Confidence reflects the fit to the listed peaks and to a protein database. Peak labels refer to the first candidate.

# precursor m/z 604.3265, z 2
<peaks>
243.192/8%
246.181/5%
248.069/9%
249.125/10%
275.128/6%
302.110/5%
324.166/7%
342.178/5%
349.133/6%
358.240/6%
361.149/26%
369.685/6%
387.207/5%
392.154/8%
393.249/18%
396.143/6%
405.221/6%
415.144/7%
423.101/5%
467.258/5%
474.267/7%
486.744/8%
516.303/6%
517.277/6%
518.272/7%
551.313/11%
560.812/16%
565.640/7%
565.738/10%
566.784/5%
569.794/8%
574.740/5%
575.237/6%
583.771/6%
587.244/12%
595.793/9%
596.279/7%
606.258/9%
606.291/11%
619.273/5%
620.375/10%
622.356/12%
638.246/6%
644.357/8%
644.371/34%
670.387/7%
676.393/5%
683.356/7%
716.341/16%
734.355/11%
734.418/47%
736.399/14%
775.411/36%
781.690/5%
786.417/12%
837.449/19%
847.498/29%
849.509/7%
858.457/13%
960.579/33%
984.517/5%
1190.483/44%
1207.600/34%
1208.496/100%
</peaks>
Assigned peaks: y(6) at 734.418 | y(8) at 960.579 | y(7) at 847.498 | b(3) at 361.149 | y(3) at 393.249 | b(6) at 716.341 | y(9)++ at 560.812 | y(5) at 620.375 | b(2) at 248.069 | internal QVFV at 474.267 | internal C[+57.0215]LL at 387.207 | internal NQV at 342.178 | y(2) at 246.181
Rank 1: SC[+57.0215]LLNQVFVK
Confidence: 0.99
Modified residues: carbamidomethylation on C2 | Molecular formula: C54H90N14O15S | Precursor error: -3.8 ppm | Share of listed intensity explained: 27% | Cleavages seen: 8 of 9 | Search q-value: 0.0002 | Organism: Akkermansia muciniphila | Neutral mass: 1206.638 Da | Specificity: one end was not made by the enzyme | Stretches of unproven order: V9-K10

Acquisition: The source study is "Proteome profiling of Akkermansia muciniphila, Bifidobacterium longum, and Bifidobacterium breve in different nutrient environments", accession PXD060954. The sample derives from Akkermansia muciniphila ATCC BAA-835. Experimental condition: strain: ATCC BAA-835; treatment: monoculture; medium: BHI base medium; material: cell pellet; time: 24 h. Digested with trypsin. The instrument was timsTOF Pro.